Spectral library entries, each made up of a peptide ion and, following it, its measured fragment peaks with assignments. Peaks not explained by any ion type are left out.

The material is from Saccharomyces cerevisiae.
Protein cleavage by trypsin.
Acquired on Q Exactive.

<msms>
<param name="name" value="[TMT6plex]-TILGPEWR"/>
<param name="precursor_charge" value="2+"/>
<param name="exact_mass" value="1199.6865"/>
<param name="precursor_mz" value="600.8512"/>
<peaks>
<p mass_to_charge="112.087" height="13" ion="imm. R-NH3"/>
<p mass_to_charge="155.082" height="9" ion="internal-GP"/>
<p mass_to_charge="158.093" height="18" ion="y1-NH3"/>
<p mass_to_charge="159.092" height="60" ion="imm. W"/>
<p mass_to_charge="175.119" height="75" ion="y1"/>
<p mass_to_charge="199.108" height="6" ion="internal-PE-CO"/>
<p mass_to_charge="227.103" height="13" ion="internal-PE"/>
<p mass_to_charge="230.171" height="99" ion="cleaved tag"/>
<p mass_to_charge="284.125" height="12" ion="internal-GPE"/>
<p mass_to_charge="303.224" height="21" ion="a1"/>
<p mass_to_charge="331.219" height="62" ion="b1"/>
<p mass_to_charge="344.173" height="32" ion="y2-NH3"/>
<p mass_to_charge="361.199" height="100" ion="y2"/>
<p mass_to_charge="416.308" height="19" ion="a2"/>
<p mass_to_charge="426.292" height="5" ion="b2-H2O"/>
<p mass_to_charge="444.303" height="59" ion="b2"/>
<p mass_to_charge="470.204" height="8" ion="internal-GPEW"/>
<p mass_to_charge="529.392" height="6" ion="a3"/>
<p mass_to_charge="557.388" height="46" ion="b3"/>
<p mass_to_charge="570.268" height="14" ion="y4-NH3"/>
<p mass_to_charge="587.293" height="9" ion="y4"/>
<p mass_to_charge="614.409" height="73" ion="b4"/>
<p mass_to_charge="627.290" height="19" ion="y5-NH3"/>
<p mass_to_charge="644.317" height="24" ion="y5"/>
<p mass_to_charge="740.375" height="6" ion="y6-NH3"/>
<p mass_to_charge="757.401" height="29" ion="y6"/>
<p mass_to_charge="812.509" height="35" ion="a6"/>
<p mass_to_charge="840.505" height="52" ion="b6"/>
<p mass_to_charge="870.484" height="24" ion="y7"/>
</peaks>
</msms>
Posterior probability: 0.99